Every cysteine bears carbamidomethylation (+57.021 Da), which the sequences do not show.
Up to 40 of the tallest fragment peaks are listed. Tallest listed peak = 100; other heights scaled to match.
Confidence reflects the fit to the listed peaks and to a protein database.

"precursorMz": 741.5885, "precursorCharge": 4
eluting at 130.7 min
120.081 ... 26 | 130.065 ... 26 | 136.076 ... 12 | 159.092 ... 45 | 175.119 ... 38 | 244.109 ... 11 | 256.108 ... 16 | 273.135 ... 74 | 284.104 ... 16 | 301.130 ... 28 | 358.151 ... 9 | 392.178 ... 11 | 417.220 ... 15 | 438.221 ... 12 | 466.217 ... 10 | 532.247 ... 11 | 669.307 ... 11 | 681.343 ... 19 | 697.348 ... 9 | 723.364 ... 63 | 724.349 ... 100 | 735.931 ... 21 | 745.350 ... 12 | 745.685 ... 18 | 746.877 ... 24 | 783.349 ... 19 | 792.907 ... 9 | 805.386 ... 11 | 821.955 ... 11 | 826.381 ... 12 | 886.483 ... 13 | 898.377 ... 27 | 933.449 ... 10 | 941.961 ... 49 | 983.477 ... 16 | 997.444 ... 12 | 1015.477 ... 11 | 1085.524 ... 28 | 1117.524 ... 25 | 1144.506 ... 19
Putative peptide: NWGEGWGFM[+15.9949]PSDRALVFVDNHDNQR, firm, 99%
Chemical formula: C130H183N39O40S
Calculated monoisotopic mass: 2962.3205 Da
Observed mass: 2962.325 Da
Order not fixed by the main ion series: N1-W2, G5-W6, G7-F8, P10-V16, N23-Q24
Fragment ions: y1 at 175.119 | y3 at 417.220 | y4 at 532.247 | y5 at 669.307 | y6 at 783.349 | y6²⁺ at 392.178 | y7 at 898.377 | y8 at 997.444 | y9 at 1144.506 | y16²⁺ at 941.961 | y17²⁺ at 1015.477 | y19²⁺ at 1117.524 | y19³⁺ at 745.350 | y21³⁺ at 826.381 | b2 at 301.130 | b3 at 358.151 | y16-NH3²⁺ at 933.449 | y17-CH4SO²⁺ at 983.477 | y19-CH4SO²⁺ at 1085.524 | b2-NH3 at 284.104 | a2 at 273.135 | int(WG) at 244.109 | immonium F at 120.081 | immonium W at 159.092 | y19³⁺ 13C at 745.685

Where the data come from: The biological source of the sample is Homo sapiens. Sample conditions: material: stimulated saliva; extract: LysC and trypsin digest; method: nano-LC C18 reversed phase, Q Exactive HF, top12 DDA HCD. The proteins underwent trypsin digestion. The spectra were recorded with HCD fragmentation.